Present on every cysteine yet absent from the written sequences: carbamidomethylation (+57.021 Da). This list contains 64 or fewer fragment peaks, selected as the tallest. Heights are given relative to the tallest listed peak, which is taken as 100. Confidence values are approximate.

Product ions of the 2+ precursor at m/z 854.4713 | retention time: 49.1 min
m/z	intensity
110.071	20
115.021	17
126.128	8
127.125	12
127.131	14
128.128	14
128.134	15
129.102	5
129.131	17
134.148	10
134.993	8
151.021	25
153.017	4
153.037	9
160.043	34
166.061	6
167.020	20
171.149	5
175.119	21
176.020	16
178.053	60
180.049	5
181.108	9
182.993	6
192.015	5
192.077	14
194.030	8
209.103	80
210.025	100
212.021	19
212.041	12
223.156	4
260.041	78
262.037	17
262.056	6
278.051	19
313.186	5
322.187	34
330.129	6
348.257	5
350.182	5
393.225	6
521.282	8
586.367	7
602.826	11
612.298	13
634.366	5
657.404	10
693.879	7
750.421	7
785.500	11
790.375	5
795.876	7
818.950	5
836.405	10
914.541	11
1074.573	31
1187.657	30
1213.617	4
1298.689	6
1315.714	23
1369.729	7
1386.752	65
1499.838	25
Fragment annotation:
  175.119 y1 +R
  586.367 y5
  657.404 y6 +A
  785.500 y7 +K
  914.541 y8 +E
  1074.573 y9 +C
  1187.657 y10 +L
  1315.714 y11 +Q
  1386.752 y12 +A
  693.879 y12^2
  1499.838 y13 +I
  750.421 y13^2
  818.950 y14^2 +H
  209.103 b2 +AH
  322.187 b3 +I
  393.225 b4 +A
  521.282 b5 +Q
  634.366 b6 +L
  1298.689 y11-NH3
  1369.729 y12-NH3
  181.108 a2
  313.186 int IAQ
  110.071 imm H
Ranked matches:
#1 AHIAQLCEKAGLLQR, 99%
Modified residues: only the fixed ones
Molecular formula: C73H126N24O21S
Calculated mass: 1706.9250 Da
Neutral mass: 1706.928 Da
Order not shown by the fragments: G11-Q14

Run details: Species listed for the study: Acyrthosiphon pisum and Mus musculus. Sample details: material: tissue membrane protein fraction (pooled TMT mix of six tissues); tmt channels: kidney, heart, brain, liver, brown adipose tissue, white adipose tissue (2 replicates each), tissue mixture; extract: SDC-ACE enriched de-palmitoylated peptides; method: TMTpro labelling, high pH RP fractionation, Orbitrap Exploris 480, HCD; fraction: high pH fraction 01. Protease used: trypsin. Peptide fragmentation: HCD.